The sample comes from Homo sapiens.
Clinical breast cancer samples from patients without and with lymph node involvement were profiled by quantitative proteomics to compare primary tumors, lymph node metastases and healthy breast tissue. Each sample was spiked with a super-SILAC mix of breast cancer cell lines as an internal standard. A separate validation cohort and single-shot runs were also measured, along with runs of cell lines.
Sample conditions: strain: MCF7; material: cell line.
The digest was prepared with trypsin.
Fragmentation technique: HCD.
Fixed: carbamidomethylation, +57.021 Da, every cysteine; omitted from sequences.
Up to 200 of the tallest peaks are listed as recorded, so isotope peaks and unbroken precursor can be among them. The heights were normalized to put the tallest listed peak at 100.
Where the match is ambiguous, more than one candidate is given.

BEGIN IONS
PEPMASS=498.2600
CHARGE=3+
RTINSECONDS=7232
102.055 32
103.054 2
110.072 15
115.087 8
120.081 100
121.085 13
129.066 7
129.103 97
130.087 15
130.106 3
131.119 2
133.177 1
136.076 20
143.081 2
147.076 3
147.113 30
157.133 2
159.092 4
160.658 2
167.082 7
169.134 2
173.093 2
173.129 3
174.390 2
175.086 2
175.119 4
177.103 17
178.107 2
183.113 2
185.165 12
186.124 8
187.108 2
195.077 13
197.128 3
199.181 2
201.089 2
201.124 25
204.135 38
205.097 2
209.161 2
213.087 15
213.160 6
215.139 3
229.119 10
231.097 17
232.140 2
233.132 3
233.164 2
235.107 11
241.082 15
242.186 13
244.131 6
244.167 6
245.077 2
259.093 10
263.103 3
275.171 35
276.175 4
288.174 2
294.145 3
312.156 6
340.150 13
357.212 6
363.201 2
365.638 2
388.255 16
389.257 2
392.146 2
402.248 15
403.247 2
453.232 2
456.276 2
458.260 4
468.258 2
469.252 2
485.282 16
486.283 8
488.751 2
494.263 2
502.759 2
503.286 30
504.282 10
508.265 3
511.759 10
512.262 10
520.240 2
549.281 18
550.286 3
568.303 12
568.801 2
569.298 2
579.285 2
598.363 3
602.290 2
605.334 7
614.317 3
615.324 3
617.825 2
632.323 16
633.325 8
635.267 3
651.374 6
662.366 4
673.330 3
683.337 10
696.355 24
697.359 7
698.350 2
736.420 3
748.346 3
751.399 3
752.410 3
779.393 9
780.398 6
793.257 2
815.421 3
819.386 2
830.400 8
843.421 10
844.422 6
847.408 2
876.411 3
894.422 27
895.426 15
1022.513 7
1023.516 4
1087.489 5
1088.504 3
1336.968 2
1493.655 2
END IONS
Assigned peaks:
147.113	y1 +K
204.135	y2 +G
275.171	y3 +A
388.255	y4 +L
503.286	y5 +D
632.323	y6 +E
779.393	y7 +F
894.422	y8 +D
1022.513	y9 +K
511.759	y9(2+)
568.303	y10(2+) +L
259.093	b2 +EE
129.103	y1-18
130.087	y1-17
186.124	y2-18
187.108	y2-17
614.317	y6-18
876.411	y8-18
502.759	y9-18(2+)
241.082	b2-18
340.150	b3-18
453.232	b4-18
696.355	b6-18
843.421	b7-18
1087.489	b9-18
102.055	a1
231.097	a2
129.066	internal AG
185.165	internal VL-28
201.124	internal EV-28
213.160	internal VL
229.119	internal EV
235.107	internal DF-28
242.186	internal LK
244.131	internal KD
245.077	internal ED
263.103	internal DF
357.212	internal LKD
392.146	internal DFE
504.282	internal LKDF
520.240	internal KDFE
120.081	imm. F
121.085	imm. F isotope
130.106	y1-18 isotope
276.175	y3 isotope
389.257	y4 isotope
512.262	y9(2+) isotope
568.801	y10(2+) isotope
569.298	y10(2+) 2nd isotope
633.325	y6 isotope
697.359	b6-18 isotope
780.398	y7 isotope
844.422	b7-18 isotope
895.426	y8 isotope
1023.516	y9 isotope
Candidates:
- EEVLKDFEDLAGK - strong, 90%
PTMs: none | Chemical formula: C66H105N15O24 | Calculated mass: 1491.7457 Da | Bonds covered: 11 of 12 | From protein: tRNA (guanine(6)-N(2))-methyltransferase THUMP3 (THUMPD3, Q9BV44) | Protein's organism: Homo sapiens | Neutral mass: 1491.758 Da | Order not fixed by the main ion series: none